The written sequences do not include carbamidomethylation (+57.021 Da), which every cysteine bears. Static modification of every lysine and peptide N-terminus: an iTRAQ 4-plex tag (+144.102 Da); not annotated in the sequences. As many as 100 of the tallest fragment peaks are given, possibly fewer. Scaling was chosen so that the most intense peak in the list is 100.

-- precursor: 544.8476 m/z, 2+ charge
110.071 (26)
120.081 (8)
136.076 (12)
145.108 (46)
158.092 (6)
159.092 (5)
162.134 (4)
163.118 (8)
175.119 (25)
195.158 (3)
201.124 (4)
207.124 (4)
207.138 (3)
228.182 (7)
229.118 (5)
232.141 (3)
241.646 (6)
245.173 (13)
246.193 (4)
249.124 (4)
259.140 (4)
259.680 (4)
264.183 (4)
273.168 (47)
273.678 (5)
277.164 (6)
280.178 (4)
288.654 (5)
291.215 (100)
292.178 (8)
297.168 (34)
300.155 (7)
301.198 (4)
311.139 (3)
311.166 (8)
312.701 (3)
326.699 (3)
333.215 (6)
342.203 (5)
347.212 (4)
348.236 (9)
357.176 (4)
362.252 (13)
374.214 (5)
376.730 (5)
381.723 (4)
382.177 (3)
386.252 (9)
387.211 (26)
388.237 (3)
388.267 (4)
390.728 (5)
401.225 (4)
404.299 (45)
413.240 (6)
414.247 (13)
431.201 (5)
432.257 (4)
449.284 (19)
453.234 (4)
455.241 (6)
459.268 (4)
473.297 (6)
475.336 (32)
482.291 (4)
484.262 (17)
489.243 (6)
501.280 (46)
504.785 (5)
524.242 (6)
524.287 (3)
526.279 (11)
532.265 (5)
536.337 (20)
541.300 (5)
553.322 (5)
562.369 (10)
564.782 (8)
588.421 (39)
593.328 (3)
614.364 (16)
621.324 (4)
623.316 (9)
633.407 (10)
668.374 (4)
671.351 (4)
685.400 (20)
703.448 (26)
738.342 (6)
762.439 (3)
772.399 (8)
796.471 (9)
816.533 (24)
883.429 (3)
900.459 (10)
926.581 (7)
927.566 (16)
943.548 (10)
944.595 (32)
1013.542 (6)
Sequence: QIDLAIK 99%
PTMs: only the fixed ones | Theoretical neutral mass: 1087.6845 Da | Mass error: -3.5 ppm | Share of listed intensity explained: 46% | Source protein: Serine (or cysteine) peptidase inhibitor, clade A (alpha-1 antiproteinase, antitrypsin), member 16 (Serpina16, D3Z660) | Position in protein: 172-178 | Organism: Mus musculus | Precursor neutral mass: 1087.681 Da | Order not fixed by the main ion series: none
Labelled peaks: {"145.108": "cleaved tag", "201.124": "internal ID-28", "229.118": "internal ID", "245.173": "a1", "273.168": "b1", "291.215": "y1", "300.155": "internal DLA", "342.203": "internal IDL", "386.252": "b2", "404.299": "y2", "413.240": "internal IDLA", "475.336": "y3", "501.280": "b3", "536.337": "p-17^2", "588.421": "y4", "614.364": "b4", "668.374": "b5-17", "685.400": "b5", "703.448": "y5", "816.533": "y6"}

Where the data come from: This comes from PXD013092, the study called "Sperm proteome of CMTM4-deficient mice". Sampled organism(s): Mus musculus. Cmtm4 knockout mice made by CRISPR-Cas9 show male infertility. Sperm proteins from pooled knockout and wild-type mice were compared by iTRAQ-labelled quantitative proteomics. Experimental condition: material: sperm; itraq mix: Cmtm4 knockout and wild type. Digestion enzyme: trypsin. The experiment used Q Exactive as its mass spectrometer.